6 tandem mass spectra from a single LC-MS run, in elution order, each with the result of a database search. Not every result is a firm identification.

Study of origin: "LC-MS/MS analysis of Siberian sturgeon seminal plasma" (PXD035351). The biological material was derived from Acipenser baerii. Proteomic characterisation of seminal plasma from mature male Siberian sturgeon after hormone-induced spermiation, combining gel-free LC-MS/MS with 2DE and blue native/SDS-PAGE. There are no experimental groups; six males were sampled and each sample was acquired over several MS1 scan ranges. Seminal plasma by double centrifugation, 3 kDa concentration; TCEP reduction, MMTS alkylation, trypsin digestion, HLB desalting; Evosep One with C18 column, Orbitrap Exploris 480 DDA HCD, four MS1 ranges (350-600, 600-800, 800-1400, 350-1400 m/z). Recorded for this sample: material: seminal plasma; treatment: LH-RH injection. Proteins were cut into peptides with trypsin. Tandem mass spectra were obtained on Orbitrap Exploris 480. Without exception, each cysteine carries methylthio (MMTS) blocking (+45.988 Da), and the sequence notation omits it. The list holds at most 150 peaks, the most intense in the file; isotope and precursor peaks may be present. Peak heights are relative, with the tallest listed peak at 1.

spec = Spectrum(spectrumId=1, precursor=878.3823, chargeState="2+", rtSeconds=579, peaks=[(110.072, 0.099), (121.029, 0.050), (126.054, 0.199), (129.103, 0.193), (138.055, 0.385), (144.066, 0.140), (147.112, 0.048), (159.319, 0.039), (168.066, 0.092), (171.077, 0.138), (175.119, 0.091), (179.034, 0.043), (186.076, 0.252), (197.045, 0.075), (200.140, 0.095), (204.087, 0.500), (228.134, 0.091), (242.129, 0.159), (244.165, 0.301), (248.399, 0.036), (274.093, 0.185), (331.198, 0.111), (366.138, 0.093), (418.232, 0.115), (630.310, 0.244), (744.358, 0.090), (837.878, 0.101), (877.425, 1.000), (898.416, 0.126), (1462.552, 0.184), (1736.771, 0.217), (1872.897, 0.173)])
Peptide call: NLAENYCRN[Deamidated]PDSSPK isolated at M+1, probability 0.55 / NLAENYCRNPDSSPK isolated at M+2, probability 0.25 / NLAEN[Deamidated]YCRNPDSSPK isolated at M+1, probability 0.10
Protein match: Prothrombin (EOD39_1097, A0A444UGT7)
Peaks accounted for (top candidate):
y1+	147.112
y2+	244.165
y3+	331.198
y4+	418.232
y6+	630.310
b2+	228.134
y1-H2O+	129.103
a2+	200.140

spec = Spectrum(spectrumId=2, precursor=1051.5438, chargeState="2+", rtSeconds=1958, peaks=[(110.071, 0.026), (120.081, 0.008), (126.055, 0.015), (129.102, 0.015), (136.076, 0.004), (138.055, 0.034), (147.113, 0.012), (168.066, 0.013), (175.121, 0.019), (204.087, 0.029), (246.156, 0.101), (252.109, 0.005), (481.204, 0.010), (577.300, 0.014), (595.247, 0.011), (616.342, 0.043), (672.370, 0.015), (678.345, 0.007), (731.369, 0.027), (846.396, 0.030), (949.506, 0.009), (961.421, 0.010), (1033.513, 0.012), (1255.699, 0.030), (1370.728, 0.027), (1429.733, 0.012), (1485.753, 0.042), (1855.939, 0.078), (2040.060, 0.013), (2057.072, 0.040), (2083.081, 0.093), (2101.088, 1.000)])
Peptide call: TSVIRDNLLKDDDAALDAR isolated at M+1, probability 0.90
Modifications: none; Explained intensity: 79%; Cleavages seen: 7 of 18; Order taken from the database: T1-D6, N7-K10, A14-D17
Peaks accounted for:
y1+	175.121
y2+	246.156
y6+	616.342
y7+	731.369
y8+	846.396
y9+	961.421
y13+	1429.733
b6+	672.370
b11+	1255.699
b12+	1370.728
b13+	1485.753
b17+	1855.939
precursor+	2101.088

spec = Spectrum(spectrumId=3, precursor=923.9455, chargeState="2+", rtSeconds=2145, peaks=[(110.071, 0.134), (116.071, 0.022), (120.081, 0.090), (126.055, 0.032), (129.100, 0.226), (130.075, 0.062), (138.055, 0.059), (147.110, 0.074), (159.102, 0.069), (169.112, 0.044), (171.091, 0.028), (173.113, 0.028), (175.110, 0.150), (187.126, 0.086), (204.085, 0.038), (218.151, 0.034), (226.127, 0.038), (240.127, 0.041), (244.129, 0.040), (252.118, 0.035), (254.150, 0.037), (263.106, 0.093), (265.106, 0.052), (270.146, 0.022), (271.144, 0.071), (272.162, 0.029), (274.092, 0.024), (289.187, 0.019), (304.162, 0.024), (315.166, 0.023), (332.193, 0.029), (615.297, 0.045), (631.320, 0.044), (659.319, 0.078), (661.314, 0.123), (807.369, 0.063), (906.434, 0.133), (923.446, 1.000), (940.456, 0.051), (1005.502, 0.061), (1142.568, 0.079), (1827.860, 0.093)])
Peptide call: GGVASGFQHVVTNEMNAK isolated at M+1, probability 0.90
Modifications: none; Explained intensity: 48%; Cleavages seen: 6 of 17; Order taken from the database: G1-Q8, T12-M15, A17-K18
Peaks accounted for:
y2+	218.151
y3+	332.193
y7+	807.369
y8+	906.434
y9+	1005.502
y10+	1142.568
b10+	940.456
y3-NH3+	315.166
precursor++	923.446
imm H	110.071
imm F	120.081

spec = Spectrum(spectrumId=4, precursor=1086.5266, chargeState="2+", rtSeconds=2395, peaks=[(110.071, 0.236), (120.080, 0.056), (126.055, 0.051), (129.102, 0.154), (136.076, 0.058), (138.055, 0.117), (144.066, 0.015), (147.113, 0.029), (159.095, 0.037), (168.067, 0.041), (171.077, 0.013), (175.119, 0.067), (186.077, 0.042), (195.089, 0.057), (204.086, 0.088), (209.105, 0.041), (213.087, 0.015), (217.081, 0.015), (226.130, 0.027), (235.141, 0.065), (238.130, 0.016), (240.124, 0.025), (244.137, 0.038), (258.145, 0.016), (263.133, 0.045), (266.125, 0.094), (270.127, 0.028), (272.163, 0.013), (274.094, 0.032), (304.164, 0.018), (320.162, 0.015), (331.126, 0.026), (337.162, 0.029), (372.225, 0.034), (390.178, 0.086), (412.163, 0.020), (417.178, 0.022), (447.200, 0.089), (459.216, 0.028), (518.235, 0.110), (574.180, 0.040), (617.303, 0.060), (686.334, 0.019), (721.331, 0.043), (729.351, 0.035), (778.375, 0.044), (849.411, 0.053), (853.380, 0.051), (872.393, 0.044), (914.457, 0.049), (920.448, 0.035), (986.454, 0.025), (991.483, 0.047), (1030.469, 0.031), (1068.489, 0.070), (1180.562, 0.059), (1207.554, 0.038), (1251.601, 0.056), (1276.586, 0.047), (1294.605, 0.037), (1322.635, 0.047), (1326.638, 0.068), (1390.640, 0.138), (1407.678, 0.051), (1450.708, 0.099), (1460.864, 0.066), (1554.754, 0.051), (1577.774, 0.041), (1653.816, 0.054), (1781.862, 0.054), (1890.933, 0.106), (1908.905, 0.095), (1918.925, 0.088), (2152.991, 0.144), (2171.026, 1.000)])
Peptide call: YVGTGDKGAAASESLFVAGHAY isolated at M+1, probability 0.99
Modifications: none; Explained intensity: 43%; Cleavages seen: 15 of 21; Order taken from the database: Y1-V2, T4-K7, S12-E13, A21-Y22
Peaks accounted for:
y3+	390.178
y4+	447.200
y5+	518.235
y6+	617.303
y11+	1180.562
y12+	1251.601
y13+	1322.635
y15+	1450.708
y20+	1908.905
b3+	320.162
b8+	778.375
b9+	849.411
b10+	920.448
b11+	991.483
b13+	1207.554
b14+	1294.605
b15+	1407.678
b16+	1554.754
b17+	1653.816
b19+	1781.862
b20+	1918.925
b14-H2O+	1276.586
b15-NH3+	1390.640
a2+	235.141
a20+	1890.933
int(VGT)	258.145
int(AGH)	266.125
int(GTGD)	331.126
int(AGHA)	337.162
imm H	110.071
imm F	120.080
imm Y	136.076

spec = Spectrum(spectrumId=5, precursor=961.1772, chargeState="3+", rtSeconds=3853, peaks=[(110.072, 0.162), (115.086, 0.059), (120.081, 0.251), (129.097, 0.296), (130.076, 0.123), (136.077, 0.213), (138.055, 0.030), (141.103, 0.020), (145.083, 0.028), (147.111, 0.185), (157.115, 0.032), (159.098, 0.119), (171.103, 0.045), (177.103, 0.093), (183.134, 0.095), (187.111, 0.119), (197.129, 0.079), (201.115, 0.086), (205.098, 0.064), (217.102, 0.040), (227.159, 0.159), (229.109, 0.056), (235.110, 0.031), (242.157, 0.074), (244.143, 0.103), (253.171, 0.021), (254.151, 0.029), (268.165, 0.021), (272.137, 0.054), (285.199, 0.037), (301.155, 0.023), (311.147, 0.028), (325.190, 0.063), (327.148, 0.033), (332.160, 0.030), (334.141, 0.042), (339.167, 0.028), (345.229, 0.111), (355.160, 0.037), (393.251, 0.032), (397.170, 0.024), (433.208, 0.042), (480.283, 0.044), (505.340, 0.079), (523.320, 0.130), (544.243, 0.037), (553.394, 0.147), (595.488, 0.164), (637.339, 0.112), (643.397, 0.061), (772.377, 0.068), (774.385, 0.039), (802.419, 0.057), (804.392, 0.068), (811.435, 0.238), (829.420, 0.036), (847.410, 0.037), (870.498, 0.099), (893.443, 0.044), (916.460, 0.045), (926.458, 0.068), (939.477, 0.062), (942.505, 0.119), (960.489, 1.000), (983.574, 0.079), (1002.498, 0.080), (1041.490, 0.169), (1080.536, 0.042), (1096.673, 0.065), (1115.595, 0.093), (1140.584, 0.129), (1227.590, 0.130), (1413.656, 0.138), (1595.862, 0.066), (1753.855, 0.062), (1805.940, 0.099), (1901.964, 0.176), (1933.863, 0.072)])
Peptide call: IIVETGKEILVGDVGESVDDPYASFVK isolated at M+2, probability 0.90
Modifications: none; Explained intensity: 25%; Cleavages seen: 11 of 26; Order taken from the database: I1-E8, V11-V14, G15-E16, S17-V18, P21-A23, F25-V26
Peaks accounted for:
y1+	147.111
y3+	393.251
y3++	197.129
y4+	480.283
y7+	811.435
y8+	926.458
y9+	1041.490
y11+	1227.590
y13+	1413.656
b8+	870.498
b9+	983.574
b10+	1096.673
int(PYA)	332.160
imm F	120.081
imm Y	136.077

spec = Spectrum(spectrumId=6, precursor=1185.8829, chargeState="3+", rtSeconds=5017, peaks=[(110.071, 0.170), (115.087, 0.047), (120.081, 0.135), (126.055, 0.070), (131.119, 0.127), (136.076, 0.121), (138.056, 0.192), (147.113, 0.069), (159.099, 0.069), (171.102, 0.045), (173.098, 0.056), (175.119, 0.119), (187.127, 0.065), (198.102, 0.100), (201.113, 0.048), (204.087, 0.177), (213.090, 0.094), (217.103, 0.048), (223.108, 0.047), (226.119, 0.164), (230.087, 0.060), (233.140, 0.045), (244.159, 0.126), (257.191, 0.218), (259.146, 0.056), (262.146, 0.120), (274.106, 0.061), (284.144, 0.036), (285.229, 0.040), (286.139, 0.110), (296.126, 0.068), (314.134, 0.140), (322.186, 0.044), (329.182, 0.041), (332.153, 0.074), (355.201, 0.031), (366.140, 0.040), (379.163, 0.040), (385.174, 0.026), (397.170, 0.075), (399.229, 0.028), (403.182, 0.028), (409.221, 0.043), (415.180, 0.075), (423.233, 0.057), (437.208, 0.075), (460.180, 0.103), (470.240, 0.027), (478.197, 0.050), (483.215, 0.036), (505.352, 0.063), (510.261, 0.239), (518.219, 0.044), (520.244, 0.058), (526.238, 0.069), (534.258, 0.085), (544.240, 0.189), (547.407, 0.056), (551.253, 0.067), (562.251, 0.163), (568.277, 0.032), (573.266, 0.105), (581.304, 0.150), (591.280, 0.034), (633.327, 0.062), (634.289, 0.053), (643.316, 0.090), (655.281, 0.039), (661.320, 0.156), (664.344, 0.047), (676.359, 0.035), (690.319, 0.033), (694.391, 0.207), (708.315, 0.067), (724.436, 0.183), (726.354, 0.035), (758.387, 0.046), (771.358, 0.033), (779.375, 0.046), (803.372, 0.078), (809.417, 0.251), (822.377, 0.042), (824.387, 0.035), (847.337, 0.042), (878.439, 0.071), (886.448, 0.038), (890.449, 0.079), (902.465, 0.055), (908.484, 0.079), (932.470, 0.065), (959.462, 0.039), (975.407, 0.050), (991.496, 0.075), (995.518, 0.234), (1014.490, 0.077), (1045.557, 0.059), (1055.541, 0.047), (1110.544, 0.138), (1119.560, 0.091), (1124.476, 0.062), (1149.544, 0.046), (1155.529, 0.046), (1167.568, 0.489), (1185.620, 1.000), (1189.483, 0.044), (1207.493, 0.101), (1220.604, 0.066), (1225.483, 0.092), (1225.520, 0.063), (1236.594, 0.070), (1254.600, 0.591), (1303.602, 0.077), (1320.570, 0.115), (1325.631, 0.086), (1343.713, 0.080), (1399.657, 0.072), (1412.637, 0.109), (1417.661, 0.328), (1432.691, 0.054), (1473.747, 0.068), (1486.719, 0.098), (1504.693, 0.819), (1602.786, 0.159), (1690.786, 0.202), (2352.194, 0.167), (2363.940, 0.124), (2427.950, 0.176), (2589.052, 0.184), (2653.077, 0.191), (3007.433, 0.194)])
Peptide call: VSDTDNTNYNTIIDGLQSVSYSGDSVDLASTFR isolated at M+1, probability 0.80 / VSDTDNTNYNTIIDGLQ[Deamidated]SVSYSGDSVDLASTFR, probability 0.10
Peaks accounted for (top candidate):
y1+	175.119
y2+	322.186
y3+	423.233
y5+	581.304
y6+	694.391
y7+	809.417
y8+	908.484
y9+	995.518
y10+	1110.544
y11+	1167.568
y12+	1254.600
y13+	1417.661
y14+	1504.693
y16+	1690.786
b4+	403.182
b8+	847.337
y11-H2O+	1149.544
y12-H2O+	1236.594
y13-H2O+	1399.657
b4-H2O+	385.174
b11-H2O+	1207.493
b12-H2O+	1320.570
int(IDG)	286.139
int(NTI)	329.182
int(TNY)	379.163
imm F	120.081
imm Y	136.076